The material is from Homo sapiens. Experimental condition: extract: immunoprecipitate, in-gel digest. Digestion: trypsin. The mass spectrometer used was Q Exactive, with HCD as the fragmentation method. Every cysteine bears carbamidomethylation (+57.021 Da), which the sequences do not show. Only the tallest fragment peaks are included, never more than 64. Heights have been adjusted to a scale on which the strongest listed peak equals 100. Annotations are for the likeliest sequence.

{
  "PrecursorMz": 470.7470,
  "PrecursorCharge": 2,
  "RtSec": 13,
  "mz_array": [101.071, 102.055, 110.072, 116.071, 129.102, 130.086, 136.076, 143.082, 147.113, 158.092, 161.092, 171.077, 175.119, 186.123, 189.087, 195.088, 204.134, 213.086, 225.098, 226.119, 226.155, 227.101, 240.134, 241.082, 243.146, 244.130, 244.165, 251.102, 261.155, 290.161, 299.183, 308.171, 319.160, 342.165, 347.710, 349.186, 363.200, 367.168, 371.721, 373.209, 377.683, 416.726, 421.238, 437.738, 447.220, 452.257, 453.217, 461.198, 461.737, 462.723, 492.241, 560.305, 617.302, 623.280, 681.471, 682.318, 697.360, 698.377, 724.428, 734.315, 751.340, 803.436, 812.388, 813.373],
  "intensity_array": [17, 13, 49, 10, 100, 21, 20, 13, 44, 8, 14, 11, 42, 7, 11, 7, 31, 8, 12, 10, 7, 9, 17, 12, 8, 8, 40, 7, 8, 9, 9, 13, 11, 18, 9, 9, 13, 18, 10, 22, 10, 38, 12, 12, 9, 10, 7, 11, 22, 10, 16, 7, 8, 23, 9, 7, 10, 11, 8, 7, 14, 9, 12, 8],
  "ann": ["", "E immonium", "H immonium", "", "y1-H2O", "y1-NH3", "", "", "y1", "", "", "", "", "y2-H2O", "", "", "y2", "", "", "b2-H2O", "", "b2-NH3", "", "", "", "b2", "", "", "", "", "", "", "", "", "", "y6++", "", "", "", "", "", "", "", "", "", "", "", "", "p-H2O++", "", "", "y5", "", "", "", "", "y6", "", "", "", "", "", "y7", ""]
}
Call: KDHNIEGK
Confidence: firm
Modified residues: none
Formula: C39H65N13O14
Error: +2.2 ppm
Bonds covered: 5 of 7
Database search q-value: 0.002
Taxon: Homo sapiens
Precursor neutral mass: 939.479 Da
Specificity: one end was not made by the enzyme